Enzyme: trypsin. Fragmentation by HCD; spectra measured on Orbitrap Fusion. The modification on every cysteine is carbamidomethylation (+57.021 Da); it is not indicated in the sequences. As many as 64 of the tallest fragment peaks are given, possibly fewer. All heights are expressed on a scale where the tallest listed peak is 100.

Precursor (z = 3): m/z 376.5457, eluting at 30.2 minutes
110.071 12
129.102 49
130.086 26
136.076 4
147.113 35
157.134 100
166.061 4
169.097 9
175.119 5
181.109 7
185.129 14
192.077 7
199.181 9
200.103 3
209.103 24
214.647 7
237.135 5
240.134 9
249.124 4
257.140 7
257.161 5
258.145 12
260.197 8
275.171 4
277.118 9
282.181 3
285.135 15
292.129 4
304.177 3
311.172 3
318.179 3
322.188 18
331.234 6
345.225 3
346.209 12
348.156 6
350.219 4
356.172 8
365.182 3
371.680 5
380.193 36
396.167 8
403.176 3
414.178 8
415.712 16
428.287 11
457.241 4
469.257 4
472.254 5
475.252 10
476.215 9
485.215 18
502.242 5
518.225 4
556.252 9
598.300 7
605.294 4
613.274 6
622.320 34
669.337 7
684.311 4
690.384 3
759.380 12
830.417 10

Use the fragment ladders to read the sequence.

The precursor has m/z 376.5457 and charge 3+, which gives a neutral mass of 1126.615 Da.

y series | from C-terminus | start H2O + H+ (19.018):
y1 147.113: +128.095 = K
y2 275.171: +128.058 = Q
y3 346.209: +71.038 = A
y4 475.252: +129.043 = E
y5 622.320: +147.068 = F
y6 759.380: +137.060 = H
y7 830.417: +71.037 = A
Beyond the last y ion, up to the whole peptide (MH+): 297.21 = a stretch of undetermined residues

What the steps support is [297.21 Da]AHFEAQK; they leave the rest open.

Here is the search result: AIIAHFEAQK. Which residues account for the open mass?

AII weighs 297.205, for the gap of 297.21.
Peptide mass: 1126.613 Da (calculated).

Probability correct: 99%
Matched peaks: 110.071 (immonium H) | 129.102 (y1-H2O) | 130.086 (y1-NH3) | 147.113 (y1) | 157.134 (a2) | 181.109 (int(AH-CO)) | 185.129 (b2) | 200.103 (int(AQ)) | 209.103 (int(AH)) | 249.124 (int(FE-CO)) | 257.140 (int(HF-CO)) | 257.161 (y2-H2O) | 258.145 (y2-NH3) | 275.171 (y2) | 277.118 (int(FE)) | 285.135 (int(HF)) | 322.188 (int(IAH)) | 346.209 (y3) | 348.156 (int(FEA)) | 356.172 (int(AHF)) | 371.680 (y6-NH3²⁺) | 380.193 (y6²⁺) | 396.167 (int(HFE-H2O)) | 414.178 (int(HFE)) | 415.712 (y7²⁺) | 457.241 (y4-H2O) | 469.257 (int(IAHF)) | 472.254 (y8²⁺) | 475.252 (y4) | 476.215 (int(FEAQ)) | 485.215 (int(AHFE)) | 605.294 (y5-NH3) | 622.320 (y5) | 759.380 (y6) | 830.417 (y7)